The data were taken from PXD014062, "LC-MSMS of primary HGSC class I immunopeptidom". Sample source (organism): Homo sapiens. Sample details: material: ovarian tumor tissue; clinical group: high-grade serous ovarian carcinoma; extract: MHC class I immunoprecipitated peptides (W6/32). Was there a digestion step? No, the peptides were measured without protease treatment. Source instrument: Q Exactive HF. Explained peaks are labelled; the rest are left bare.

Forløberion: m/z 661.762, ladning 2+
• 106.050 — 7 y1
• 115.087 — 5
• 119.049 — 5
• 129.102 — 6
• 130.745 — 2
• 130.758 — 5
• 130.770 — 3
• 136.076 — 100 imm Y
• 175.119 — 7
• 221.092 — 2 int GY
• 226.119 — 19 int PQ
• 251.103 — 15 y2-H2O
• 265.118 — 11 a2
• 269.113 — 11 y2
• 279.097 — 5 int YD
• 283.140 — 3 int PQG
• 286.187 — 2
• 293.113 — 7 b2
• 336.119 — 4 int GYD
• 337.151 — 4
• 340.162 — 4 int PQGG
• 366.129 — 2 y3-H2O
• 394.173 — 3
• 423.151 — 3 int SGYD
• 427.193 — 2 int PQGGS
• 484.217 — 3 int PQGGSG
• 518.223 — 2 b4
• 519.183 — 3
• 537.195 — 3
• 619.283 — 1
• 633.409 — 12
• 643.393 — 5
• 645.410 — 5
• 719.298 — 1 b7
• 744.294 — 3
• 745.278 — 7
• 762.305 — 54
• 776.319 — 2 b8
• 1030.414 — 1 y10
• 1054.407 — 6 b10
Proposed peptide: YEPQGGSGYDYS
Reliability: confident
Formula: C58H75N13O23 | Protein: Heterogeneous nuclear ribonucleoprotein K (HNRNPK, P61978) | Protein positions: 361-372 | Taxon: Homo sapiens | Observed mass: 1321.509 Da | Residues the ladder does not order: Y1-E2, P3-Q4, G5-S7, Y9-D10